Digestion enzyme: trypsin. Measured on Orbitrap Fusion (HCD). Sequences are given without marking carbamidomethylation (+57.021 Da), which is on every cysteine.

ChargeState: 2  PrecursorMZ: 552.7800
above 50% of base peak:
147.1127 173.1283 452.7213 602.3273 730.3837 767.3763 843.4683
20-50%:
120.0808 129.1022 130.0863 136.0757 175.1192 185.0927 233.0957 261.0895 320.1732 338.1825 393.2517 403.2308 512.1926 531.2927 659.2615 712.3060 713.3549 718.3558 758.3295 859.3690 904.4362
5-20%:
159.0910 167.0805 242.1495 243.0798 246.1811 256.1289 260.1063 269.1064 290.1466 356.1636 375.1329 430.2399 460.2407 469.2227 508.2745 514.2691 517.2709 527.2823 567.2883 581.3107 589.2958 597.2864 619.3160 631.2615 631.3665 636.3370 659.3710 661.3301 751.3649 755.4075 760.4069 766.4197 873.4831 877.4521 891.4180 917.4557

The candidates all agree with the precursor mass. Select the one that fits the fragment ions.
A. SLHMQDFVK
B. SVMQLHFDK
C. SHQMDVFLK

SLHMQDFVK, listed as A.

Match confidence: 99%
Ions assigned: y7^2 (452.7213), y6 (767.3763), y1 (147.1127), a2 (173.1283), b6 (712.3060), y1-H2O (129.1022), y1-NH3 (130.0863), b3 (338.1825), immonium F (120.0808), int HMQD (512.1926), y7 (904.4362), b7 (859.3690), b3-H2O (320.1732), y3 (393.2517), y5 (636.3370), int MQD (375.1329), y2 (246.1811), b4 (469.2227), y4 (508.2745), b5 (597.2864)